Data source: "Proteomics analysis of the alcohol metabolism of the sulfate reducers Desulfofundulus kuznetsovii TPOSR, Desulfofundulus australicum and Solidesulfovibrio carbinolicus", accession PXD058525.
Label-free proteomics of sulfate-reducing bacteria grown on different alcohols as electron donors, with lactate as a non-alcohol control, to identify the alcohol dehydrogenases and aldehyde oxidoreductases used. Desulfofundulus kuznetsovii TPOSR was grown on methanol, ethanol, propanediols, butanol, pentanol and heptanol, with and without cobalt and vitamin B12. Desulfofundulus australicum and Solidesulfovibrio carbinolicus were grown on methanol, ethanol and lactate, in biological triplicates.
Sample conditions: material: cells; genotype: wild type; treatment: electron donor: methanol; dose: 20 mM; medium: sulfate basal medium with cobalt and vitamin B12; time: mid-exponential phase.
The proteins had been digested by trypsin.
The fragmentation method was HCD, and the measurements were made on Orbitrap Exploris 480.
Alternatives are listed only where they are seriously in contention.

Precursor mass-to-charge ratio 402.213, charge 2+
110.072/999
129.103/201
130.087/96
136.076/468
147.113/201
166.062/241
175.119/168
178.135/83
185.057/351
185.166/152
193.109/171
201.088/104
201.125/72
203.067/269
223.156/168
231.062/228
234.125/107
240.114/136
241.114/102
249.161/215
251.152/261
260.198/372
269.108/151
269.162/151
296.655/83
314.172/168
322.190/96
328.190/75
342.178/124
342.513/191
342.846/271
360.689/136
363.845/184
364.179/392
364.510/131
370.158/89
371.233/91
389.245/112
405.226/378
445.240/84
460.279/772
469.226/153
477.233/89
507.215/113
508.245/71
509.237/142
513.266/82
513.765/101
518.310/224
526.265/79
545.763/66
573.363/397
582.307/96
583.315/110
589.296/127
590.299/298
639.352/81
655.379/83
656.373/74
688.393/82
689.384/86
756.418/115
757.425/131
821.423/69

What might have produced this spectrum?
DDIAELK
P(correct): 99%
Not ruled out: none found

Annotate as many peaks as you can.
129.103 y1-H2O | 130.087 y1-NH3 | 147.113 y1 | 203.067 a2 | 231.062 b2 | 260.198 y2 | 314.172 int IAE | 371.233 y3-H2O | 389.245 y3 | 460.279 y4 | 573.363 y5 | 688.393 y6

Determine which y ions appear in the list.
y1, y2, y3, y4, y5 and y6.

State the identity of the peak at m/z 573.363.
At m/z 573.363: y5, corresponding to the last 5 residues (IAELK), charge 1+.

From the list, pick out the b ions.
b2.